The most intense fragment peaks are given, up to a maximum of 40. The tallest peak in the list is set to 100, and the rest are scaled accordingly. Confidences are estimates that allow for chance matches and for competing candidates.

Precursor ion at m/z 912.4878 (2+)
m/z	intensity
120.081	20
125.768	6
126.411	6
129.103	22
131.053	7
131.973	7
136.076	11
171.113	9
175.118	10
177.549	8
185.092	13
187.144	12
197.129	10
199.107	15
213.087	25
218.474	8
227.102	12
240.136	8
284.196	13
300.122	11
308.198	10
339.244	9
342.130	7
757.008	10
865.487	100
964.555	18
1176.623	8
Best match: IGLMSSDGVVPPTPAINR [90%]
Modified residues: none; Molecular formula: C79H134N22O25S; Monoisotopic mass: 1822.9611 Da; Matched intensity: 38%; Bonds covered: 5 of 17
Fragment matches:
mz,ion
865.487,y8
964.555,y9
284.196,b3
175.118,y1
171.113,b2

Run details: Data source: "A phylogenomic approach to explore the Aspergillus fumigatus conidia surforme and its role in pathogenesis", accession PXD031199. Sample details: material: conidial surface peptides (trypsin shaving); medium: potato dextrose agar. The digesting enzyme was trypsin. Spectra from Q Exactive HF.